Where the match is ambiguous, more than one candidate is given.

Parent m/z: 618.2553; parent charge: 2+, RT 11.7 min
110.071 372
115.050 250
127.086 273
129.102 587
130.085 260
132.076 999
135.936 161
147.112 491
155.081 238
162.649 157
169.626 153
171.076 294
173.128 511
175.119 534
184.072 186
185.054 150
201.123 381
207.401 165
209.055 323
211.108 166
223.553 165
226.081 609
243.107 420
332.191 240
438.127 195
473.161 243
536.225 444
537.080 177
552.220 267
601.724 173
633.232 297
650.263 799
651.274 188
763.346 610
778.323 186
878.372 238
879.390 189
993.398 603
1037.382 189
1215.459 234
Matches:
1. NQDDINSNC(+57.02)R (high, 99%)
Theoretical neutral mass: 1234.4997 Da | Intensity explained: 37% | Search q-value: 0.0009 | Residues the ladder does not order: N1-Q2, S7-C9
Annotated peaks: 175.119 y1, 536.225 y4, 650.263 y5, 763.346 y6, 878.372 y7, 993.398 y8, 243.107 b2, 473.161 b4, 633.232 y5-NH3, 226.081 b2-NH3

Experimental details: Protease: trypsin. Acquisition: HCD on Q Exactive.